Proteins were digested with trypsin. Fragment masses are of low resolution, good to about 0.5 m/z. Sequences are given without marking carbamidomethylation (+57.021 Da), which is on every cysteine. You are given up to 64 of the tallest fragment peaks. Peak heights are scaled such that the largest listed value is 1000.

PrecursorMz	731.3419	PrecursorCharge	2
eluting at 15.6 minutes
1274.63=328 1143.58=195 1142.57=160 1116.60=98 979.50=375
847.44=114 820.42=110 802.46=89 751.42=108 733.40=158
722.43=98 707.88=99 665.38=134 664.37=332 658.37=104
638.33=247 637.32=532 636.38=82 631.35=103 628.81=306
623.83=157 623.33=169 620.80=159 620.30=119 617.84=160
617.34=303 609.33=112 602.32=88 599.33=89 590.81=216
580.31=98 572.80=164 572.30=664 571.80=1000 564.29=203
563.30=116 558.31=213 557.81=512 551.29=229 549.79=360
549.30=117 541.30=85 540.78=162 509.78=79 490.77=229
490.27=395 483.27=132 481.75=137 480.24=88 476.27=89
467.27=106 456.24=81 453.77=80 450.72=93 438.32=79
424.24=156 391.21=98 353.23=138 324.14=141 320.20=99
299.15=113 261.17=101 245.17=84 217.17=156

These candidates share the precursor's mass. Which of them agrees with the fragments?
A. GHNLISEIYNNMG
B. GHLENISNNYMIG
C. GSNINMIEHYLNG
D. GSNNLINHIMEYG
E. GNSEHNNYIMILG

Answer: B
Matched b and y ions by option: 1 for A, 10 for B, 4 for C, 2 for D and 4 for E.

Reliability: 99%
Peak labels:
mz,ion
320.20,y3
483.27,y4
551.29,b5
664.37,b6
751.42,b7
979.50,b9
490.27,b9++
1142.57,b10
571.80,b10++
637.32,b11++
580.31,y5-NH3
733.40,b7-H2O
847.44,b8-H2O
722.43,p-H2O++
665.38,b6 13C